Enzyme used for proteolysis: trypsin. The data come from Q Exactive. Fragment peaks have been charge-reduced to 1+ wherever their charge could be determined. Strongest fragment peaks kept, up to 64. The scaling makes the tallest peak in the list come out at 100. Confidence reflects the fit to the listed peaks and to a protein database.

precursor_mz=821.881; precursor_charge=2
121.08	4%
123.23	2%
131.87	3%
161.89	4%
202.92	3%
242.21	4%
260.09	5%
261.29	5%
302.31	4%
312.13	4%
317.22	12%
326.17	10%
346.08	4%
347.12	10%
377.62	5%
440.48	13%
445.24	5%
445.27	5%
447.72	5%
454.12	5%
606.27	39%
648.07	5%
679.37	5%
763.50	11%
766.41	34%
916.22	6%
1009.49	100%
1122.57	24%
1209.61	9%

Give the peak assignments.
* 317.22 = y3+ +GLK
* 445.27 = y4+ +Q
* 679.37 = y6+ +SF
* 766.41 = y7+ +S
* 1009.49 = y9+ +NE
* 1122.57 = y10+ +I
* 1209.61 = y11+ +S
* 347.12 = b4+
* 260.09 = internal-SGD

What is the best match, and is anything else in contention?
SSGDSSINESSFQGLK
Assignment confidence: 0.99

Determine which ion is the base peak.
The peak at m/z 1009.49 is y9+: the last 9 residues (NESSFQGLK), charge 1+.